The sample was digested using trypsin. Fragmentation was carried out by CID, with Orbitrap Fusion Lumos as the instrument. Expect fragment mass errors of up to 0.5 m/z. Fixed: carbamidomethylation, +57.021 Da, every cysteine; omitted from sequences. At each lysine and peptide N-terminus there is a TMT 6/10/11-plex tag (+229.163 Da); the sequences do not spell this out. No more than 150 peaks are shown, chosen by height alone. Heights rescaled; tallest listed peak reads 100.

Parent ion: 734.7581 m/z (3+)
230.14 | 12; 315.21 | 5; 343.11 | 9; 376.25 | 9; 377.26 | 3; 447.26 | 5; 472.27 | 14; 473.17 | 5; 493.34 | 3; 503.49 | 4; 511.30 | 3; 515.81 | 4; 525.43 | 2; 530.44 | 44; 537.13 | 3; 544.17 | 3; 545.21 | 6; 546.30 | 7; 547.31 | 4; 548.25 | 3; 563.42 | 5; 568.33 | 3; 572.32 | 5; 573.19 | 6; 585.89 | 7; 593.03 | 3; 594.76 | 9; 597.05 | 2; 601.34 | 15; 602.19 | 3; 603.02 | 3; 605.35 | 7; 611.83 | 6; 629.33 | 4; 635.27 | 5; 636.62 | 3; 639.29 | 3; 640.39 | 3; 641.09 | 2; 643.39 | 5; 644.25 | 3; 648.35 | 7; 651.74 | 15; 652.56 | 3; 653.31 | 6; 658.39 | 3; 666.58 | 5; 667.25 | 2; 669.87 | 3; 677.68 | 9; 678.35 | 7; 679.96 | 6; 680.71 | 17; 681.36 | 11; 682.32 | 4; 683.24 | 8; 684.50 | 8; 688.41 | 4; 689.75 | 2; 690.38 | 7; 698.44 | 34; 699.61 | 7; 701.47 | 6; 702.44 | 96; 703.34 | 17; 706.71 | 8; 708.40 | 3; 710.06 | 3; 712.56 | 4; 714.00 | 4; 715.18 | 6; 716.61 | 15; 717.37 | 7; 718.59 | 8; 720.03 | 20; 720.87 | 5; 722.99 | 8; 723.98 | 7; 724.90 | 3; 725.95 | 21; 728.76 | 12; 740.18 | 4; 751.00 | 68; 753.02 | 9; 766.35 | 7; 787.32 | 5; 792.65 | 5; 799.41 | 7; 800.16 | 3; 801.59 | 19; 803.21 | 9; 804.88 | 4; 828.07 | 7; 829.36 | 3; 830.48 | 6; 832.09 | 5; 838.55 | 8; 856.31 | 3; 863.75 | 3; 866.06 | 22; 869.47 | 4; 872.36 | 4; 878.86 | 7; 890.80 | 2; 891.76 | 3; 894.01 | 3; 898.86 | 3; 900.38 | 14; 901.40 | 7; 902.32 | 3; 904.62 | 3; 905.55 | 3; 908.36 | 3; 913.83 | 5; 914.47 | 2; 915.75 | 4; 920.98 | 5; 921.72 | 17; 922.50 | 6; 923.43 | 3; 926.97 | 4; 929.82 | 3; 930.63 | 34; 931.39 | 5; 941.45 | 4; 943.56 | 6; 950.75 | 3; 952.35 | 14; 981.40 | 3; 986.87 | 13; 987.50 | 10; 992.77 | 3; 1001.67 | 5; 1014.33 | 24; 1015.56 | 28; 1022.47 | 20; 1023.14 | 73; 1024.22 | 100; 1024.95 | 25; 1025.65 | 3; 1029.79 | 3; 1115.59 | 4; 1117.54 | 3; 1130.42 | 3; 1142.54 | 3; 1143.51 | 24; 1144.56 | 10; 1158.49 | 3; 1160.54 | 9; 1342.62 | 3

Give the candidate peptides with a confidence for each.
IEEEGLNEKPGTAK, 99%

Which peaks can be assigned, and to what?
m/z 376.25: y1
m/z 447.26: y2
m/z 605.35: y4
m/z 702.44: y5
m/z 530.44: y6 2+
m/z 594.76: y7 2+
m/z 651.74: y8 2+
m/z 801.59: y11 2+
m/z 866.06: y12 2+
m/z 930.63: y13 2+
m/z 343.11: b1
m/z 472.27: b2
m/z 601.34: b3
m/z 787.32: b5
m/z 900.38: b6
m/z 1143.51: b8
m/z 751.00: b9 2+
m/z 921.72: y13-H2O 2+
m/z 315.21: a1
m/z 728.76: precursor-H2O 3+
m/z 377.26: y1 isotope
m/z 473.17: b2 isotope
m/z 602.19: b3 isotope
m/z 703.34: y5 isotope
m/z 901.40: b6 isotope
m/z 1144.56: b8 isotope

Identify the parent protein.
High mobility group nucleosome-binding domain-containing protein 5 (Hmgn5, Q9JL35), residues 153 to 166.